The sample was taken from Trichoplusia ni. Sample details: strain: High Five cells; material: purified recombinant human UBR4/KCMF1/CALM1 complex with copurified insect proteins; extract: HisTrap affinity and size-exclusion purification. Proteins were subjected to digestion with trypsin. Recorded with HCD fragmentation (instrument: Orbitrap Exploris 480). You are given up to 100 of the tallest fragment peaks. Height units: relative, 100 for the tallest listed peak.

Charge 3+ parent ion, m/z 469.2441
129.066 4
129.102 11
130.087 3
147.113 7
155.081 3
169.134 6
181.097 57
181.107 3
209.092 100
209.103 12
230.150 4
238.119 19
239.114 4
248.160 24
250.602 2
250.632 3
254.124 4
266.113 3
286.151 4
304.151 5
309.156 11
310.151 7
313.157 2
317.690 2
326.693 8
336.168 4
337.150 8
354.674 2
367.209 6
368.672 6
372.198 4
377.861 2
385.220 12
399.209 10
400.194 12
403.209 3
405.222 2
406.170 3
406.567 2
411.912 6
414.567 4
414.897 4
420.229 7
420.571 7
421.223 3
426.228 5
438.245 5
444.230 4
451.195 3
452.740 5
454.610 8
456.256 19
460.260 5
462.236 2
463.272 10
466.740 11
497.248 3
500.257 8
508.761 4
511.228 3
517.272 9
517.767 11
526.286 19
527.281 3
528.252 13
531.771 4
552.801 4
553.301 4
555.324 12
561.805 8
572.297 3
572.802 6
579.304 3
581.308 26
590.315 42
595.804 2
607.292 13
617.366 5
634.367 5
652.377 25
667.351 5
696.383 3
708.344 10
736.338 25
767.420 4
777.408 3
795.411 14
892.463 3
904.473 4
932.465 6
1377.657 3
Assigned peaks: y1 (147.113) | y2 (248.160) | y3 (385.220) | y4 (456.256) | y5 (555.324) | y6 (652.377) | y6(2+) (326.693) | y9(2+) (526.286) | y10(2+) (561.805) | y11(2+) (590.315) | y12(3+) (426.228) | b6(2+) (313.157) | y1-H2O (129.102) | y1-NH3 (130.087) | y2-H2O (230.150) | y3-H2O (367.209) | y4-H2O (438.245) | y6-H2O (634.367) | y6-H2O(2+) (317.690) | y8-H2O(2+) (460.260) | y9-NH3(2+) (517.767) | y10-H2O(2+) (552.801) | y11-H2O(2+) (581.308) | b2-H2O (209.092) | b3-H2O (266.113) | b4-H2O (337.150) | b5-H2O (451.195) | b6-H2O (607.292) | b6-H2O(2+) (304.151) | b7-H2O (736.338) | b7-H2O(2+) (368.672) | b9-H2O (932.465) | GA internal (129.066) | PG internal (155.081) | AH-CO internal (181.107) | AH internal (209.103) | HT internal (239.114) | RE internal (286.151) | AHT internal (310.151) | GANR internal (399.209) | NRE internal (400.194) | PVAH internal (405.222) | NREP internal (497.248) | y10-H2O(2+) iso1 (553.301)
Proposed peptide: EPGANREPVAHTK [almost certain, 99%]
Modified residues: none
Theoretical neutral mass: 1404.7110 Da
Precursor mass error: -0.4 ppm
Bonds covered: 11 of 12
Organism: Trichoplusia ni
Precursor neutral mass: 1404.710 Da
Residues the ladder does not order: N5-R6